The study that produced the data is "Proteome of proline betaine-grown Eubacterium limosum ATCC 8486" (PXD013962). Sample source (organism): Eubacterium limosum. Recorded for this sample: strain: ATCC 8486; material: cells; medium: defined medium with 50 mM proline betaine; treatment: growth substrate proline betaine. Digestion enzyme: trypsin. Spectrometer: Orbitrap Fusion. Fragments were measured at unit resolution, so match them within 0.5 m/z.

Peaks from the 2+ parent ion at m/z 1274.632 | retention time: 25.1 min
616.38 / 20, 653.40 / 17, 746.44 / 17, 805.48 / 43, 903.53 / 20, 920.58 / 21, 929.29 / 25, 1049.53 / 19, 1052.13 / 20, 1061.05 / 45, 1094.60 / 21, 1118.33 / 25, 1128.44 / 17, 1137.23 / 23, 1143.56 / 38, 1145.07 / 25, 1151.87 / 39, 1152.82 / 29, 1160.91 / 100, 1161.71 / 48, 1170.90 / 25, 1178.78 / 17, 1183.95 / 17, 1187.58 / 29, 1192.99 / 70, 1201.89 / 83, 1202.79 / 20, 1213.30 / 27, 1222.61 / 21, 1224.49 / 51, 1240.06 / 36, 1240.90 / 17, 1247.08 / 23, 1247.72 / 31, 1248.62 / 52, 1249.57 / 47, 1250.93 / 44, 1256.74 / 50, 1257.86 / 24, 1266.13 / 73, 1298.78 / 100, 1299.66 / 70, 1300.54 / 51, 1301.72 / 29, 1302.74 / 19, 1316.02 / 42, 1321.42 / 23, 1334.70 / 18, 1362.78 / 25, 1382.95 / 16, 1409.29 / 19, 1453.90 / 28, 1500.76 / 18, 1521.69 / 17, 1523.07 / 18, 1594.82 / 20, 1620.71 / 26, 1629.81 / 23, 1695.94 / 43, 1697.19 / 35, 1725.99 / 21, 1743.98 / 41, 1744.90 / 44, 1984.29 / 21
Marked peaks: 805.48 is y7+, 920.58 is y8+, 1049.53 is y9+, 1299.66 is y11+, 1594.82 is y14+, 1695.94 is y15+, 1160.91 is y21++, 653.40 is b6+, 1362.78 is b13+, 1743.98 is b16+, 929.29 is b17++, 1094.60 is b20++, 1145.07 is b21++, 1201.89 is b22++, 903.53 is y8-NH3+, 1725.99 is b16-H2O+, 1300.54 is y11+ M+1, 1744.90 is b16+ M+1
ID: IDSIHSSITGHTLHEDLSEDTIK - 99%
Molecular formula: C108H174N30O41
Calculated monoisotopic mass: 2547.2453 Da
Explained intensity: 32%
Bond coverage: 13 of 22
Neutral mass: 2547.249 Da
Residues the ladder does not order: I1-D2, S3-S6, S7-I8, G10-T12, S18-D20